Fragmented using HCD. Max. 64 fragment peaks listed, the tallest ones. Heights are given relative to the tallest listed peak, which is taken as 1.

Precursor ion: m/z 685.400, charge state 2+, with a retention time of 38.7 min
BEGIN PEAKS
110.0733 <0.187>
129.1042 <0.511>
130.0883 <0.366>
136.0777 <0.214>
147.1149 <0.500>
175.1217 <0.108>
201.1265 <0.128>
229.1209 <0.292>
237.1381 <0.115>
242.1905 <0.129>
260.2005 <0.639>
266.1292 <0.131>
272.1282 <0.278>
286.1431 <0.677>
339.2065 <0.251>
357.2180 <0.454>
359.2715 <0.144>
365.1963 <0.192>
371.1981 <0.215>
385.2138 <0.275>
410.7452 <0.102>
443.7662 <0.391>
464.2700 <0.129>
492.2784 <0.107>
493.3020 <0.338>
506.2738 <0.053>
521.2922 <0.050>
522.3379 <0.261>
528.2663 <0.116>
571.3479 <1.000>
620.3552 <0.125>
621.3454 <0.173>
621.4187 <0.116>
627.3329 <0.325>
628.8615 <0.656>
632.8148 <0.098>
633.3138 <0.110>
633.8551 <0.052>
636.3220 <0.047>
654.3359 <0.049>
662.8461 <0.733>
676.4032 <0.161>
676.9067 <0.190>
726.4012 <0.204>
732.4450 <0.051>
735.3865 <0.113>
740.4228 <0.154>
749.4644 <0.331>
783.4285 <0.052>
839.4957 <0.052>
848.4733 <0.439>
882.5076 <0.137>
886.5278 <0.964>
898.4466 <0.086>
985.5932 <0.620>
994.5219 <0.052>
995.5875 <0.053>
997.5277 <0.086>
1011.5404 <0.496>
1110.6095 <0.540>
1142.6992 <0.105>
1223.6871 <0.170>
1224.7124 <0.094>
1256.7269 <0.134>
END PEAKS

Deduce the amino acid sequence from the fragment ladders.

Precursor at m/z 685.400 and 2+, hence neutral mass 1368.785 Da.

From the C-terminus, the y series, with water plus one proton (19.018) as its origin:
y1 147.1149: +128.0971 = K
y2 260.2005: +113.0856 = L/I
y3 359.2715: +99.0710 = V
y4 522.3379: +163.0664 = Y
y6 749.4644: +227.1265 = a gap (could be A + R, or L/I + N, or Q + V, in either order)
y7 886.5278: +137.0634 = H
y8 985.5932: +99.0654 = V
y? 1256.7269: +271.1337 = a gap (could be D + R, in either order)
From the final y ion to the whole peptide (MH+): 113.07 = L/I

b fragments, read from the N-terminus, starting with one proton (1.007):
b2 229.1209: +228.1136 = a gap (could be D + L/I, or E + V, in either order)
b3 286.1431: +57.0222 = G
b4 385.2138: +99.0707 = V
b6 621.3454: +236.1316 = a gap (could be H + V, in either order)
b8 848.4733: +227.1279 = a gap (could be A + R, or L/I + N, or Q + V, in either order)
b9 1011.5404: +163.0671 = Y
b10 1110.6095: +99.0691 = V
b11 1223.6871: +113.0776 = L/I
MH+ minus water minus the last b ion: 128.10 = K

Given the precursor mass, the b ion at 229.1209 and the y ion at 1256.7269 break bonds that are 115.05 apart: D

Result: LDGVVH<227.1279>YVLK, incomplete where a mass is shown. Leu and Ile weigh the same, so both are written L.

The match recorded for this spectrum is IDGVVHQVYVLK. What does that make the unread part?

227.1279: QV, 227.127 by calculation
The peptide's calculated mass is 1368.777 Da.

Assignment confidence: 99%
Peak labels: H immonium = 110.07 | y1-18 = 129.10 | y1-17 = 130.09 | Y immonium = 136.08 | y1 = 147.11 | a2 = 201.13 | b2 = 229.12 | int VH = 237.14 | y2-18 = 242.19 | y2 = 260.20 | int HQ = 266.13 | int DGV = 272.13 | b3 = 286.14 | a4 = 357.22 | y3 = 359.27 | int VHQ = 365.20 | int DGVV = 371.20 | b4 = 385.21 | y7^2 = 443.77 | int VVHQ = 464.27 | y8^2 = 493.30 | b9^2 = 506.27 | y4 = 522.34 | int HQVY = 528.27 | y10^2 = 571.35 | y11-17^2 = 620.36 | b6 = 621.35 | y11^2 = 628.86 | prec-18^2 = 676.40 | prec-18^2 isotope = 676.91 | y6-17 = 732.45 | y6 = 749.46 | b8 = 848.47 | y7 = 886.53 | y8 = 985.59 | b9-17 = 994.52 | b9 = 1011.54 | b10 = 1110.61 | b11 = 1223.69 | y11 = 1256.73